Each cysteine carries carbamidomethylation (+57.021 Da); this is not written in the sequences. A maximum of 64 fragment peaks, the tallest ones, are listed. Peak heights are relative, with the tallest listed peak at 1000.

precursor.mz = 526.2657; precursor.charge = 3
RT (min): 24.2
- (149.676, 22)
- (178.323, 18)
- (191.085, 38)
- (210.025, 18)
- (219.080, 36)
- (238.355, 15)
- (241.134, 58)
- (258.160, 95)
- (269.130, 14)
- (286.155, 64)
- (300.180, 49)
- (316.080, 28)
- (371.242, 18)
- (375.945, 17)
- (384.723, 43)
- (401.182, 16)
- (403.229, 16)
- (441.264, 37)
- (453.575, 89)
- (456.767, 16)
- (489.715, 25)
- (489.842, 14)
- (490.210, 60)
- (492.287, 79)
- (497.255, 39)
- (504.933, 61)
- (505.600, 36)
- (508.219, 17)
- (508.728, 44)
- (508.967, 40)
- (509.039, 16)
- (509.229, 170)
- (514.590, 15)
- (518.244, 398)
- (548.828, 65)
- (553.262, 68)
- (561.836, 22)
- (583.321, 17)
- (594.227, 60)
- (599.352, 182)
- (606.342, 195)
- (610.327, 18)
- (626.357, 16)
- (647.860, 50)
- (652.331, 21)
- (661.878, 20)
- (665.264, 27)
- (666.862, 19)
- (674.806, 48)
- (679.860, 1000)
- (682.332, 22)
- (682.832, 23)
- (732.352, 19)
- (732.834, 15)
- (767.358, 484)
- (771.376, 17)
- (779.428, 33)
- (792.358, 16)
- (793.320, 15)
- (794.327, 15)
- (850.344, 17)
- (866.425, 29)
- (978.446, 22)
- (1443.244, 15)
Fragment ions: 403.229 y3; 599.352 y5; 300.180 y5^2+; 456.767 y8^2+; 492.287 y9^2+; 548.828 y10^2+; 606.342 y11^2+; 679.860 y12^2+; 453.575 y12^3+; 497.255 y13^3+; 219.080 b2; 594.227 b5; 665.264 b6; 793.320 b7; 850.344 b8; 978.446 b9; 647.860 y12-CH4SO^2+; 191.085 a2; 504.933 prec-CH4SO^3+
Possible sequences:
1) SMM[Oxidation]DLAQGKPVLDR [0.99]
Calculated monoisotopic mass: 1575.7749 Da
Intensity explained: 48%
Protein: 1-pyrroline-5-carboxylate dehydrogenase (rocA, P63939)

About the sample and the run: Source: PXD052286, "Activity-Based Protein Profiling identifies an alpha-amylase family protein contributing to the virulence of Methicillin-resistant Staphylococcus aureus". Taxon: Staphylococcus aureus. Conditions of this sample: strain: USA300 JE2; material: cells; medium: tryptic soy agar with 100 mM MgCl2; time: 24 h growth; extract: streptavidin enrichment of probe-labelled proteins. The protein sample was treated with trypsin for digestion. Mass spectrometer LTQ Orbitrap, fragmentation CID.